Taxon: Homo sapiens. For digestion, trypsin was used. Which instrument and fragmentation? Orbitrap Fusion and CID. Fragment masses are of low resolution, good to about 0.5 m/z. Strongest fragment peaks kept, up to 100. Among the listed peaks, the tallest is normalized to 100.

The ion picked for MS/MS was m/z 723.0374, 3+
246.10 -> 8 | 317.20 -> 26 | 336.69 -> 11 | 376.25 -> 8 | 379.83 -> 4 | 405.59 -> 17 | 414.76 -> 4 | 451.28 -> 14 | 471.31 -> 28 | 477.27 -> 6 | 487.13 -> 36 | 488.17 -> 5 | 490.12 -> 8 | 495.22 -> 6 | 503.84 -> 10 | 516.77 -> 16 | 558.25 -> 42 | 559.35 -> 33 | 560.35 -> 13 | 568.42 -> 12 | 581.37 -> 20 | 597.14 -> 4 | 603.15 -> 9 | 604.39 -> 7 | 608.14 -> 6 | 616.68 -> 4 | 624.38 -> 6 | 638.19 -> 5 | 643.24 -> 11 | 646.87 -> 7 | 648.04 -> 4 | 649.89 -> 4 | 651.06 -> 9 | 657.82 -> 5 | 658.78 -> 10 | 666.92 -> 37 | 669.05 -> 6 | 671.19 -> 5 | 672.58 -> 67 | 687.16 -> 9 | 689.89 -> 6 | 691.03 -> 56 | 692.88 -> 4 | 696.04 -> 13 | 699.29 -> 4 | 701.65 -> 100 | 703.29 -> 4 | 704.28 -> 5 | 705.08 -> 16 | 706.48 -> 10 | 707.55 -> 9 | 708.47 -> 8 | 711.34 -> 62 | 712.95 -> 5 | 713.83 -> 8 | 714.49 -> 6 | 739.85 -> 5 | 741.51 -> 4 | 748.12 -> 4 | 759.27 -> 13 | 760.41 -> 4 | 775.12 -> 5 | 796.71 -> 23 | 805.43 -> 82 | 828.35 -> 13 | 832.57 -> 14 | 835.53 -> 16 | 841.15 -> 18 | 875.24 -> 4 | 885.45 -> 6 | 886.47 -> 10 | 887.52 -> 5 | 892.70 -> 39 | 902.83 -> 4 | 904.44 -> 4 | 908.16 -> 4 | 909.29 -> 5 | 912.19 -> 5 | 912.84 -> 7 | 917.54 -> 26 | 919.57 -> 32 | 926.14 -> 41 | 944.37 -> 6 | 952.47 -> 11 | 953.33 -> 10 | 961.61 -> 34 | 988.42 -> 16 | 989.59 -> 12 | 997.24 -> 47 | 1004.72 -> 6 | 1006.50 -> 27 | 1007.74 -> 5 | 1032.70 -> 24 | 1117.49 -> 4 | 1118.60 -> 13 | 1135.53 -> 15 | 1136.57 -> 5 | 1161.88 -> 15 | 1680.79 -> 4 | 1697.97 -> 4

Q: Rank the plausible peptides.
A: (tmt)-SELISC(cam)IENGNYAK(ac)AAR (confidence 0.99)

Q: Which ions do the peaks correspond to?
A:
y_2 246.10
y_3 or b_1 317.20
y_4 487.13
y_4 13C 488.17
y_9++ 503.84
b_7++ 516.77
y_5 558.25
y_10++ 568.42
b_8++ 581.37
b_10-H2O++ 657.82
b_10++ 666.92
b_4 672.58
y_12-H2O++ 696.04
y_12++ 705.08
b_5-H2O 741.51
b_5 759.27
b_5 13C 760.41
y_7 835.53
b_13++ 841.15
y_8 892.70
b_6 919.57
y_16++ or b_14++ 926.14
b_15-H2O++ 952.47
b_15++ 961.61
b_16++ 997.24
y_9 1006.50
b_7 1032.70
y_10-NH3 1118.60
y_10 1135.53
y_10 13C 1136.57
b_13 1680.79

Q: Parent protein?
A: Bromodomain-containing protein 1 (BRD1, O95696), residues 890 to 906.

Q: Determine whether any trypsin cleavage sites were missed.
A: None were missed.

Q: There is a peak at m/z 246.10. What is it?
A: m/z 246.10 is due to y_2, that is, the last 2 residues (AR), charge 1+.

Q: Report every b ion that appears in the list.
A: b4, b5, b6, b7, b8, b10, b13, b15 and b16.